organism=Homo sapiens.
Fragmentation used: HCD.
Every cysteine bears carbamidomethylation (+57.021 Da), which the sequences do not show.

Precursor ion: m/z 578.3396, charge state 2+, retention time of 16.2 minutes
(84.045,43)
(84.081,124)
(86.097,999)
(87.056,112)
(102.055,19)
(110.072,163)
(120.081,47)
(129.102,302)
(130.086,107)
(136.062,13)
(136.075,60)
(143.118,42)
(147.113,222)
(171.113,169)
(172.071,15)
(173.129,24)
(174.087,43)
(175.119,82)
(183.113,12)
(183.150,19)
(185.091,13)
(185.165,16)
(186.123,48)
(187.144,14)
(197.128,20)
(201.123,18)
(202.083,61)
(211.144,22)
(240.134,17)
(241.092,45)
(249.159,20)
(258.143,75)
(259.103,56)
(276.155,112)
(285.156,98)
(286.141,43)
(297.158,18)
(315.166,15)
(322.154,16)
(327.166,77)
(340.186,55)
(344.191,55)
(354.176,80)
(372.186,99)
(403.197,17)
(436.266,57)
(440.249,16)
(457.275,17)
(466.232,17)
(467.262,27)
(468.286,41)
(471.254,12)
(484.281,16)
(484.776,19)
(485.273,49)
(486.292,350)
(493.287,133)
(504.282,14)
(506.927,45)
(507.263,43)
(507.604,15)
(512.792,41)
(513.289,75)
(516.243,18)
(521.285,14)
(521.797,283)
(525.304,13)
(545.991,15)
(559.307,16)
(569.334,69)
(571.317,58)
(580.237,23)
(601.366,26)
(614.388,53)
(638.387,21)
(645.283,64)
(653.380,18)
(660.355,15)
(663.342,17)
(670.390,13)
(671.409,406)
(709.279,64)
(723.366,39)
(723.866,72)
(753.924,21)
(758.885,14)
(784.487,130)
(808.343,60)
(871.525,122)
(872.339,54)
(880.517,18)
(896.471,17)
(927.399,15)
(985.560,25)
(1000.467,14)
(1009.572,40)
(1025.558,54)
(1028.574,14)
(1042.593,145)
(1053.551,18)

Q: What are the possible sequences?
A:
#1 IGNSLGKPLEK (confidence 0.99)

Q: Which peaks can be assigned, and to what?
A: {"147.113": "y1", "276.155": "y2", "486.292": "y4", "614.388": "y5", "671.409": "y6", "784.487": "y7", "871.525": "y8", "436.266": "y8^2+", "985.560": "y9", "493.287": "y9^2+", "1042.593": "y10", "521.797": "y10^2+", "171.113": "b2", "285.156": "b3", "372.186": "b4", "485.273": "b5", "670.390": "b7", "880.517": "b9", "1009.572": "b10", "129.102": "y1-H2O", "130.086": "y1-NH3", "258.143": "y2-H2O", "468.286": "y4-H2O", "484.281": "y9-H2O^2+", "484.776": "y9-NH3^2+", "1025.558": "y10-NH3", "512.792": "y10-H2O^2+", "513.289": "y10-NH3^2+", "354.176": "b4-H2O", "467.262": "b5-H2O", "143.118": "a2", "344.191": "a4", "457.275": "a5", "569.334": "precursor-H2O^2+", "172.071": "int GN", "173.129": "int SL-CO", "174.087": "int NS-CO", "183.113": "int SL-H2O", "183.150": "int PL-CO", "186.123": "int GK", "201.123": "int SL", "202.083": "int NS", "211.144": "int PL", "241.092": "int GNS-H2O", "259.103": "int GNS", "297.158": "int NSL-H2O", "315.166": "int NSL", "340.186": "int PLE", "84.045": "Imm-E-H2O", "84.081": "Imm-K-NH3", "86.097": "Imm-L/I", "87.056": "Imm-N", "102.055": "Imm-E"}

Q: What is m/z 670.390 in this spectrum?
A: m/z 670.390 corresponds to b7, i.e. the first 7 residues (IGNSLGK), charge 1+.

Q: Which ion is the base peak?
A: The ion Imm-L/I gives the peak at m/z 86.097; it corresponds to the immonium ion of leucine or isoleucine.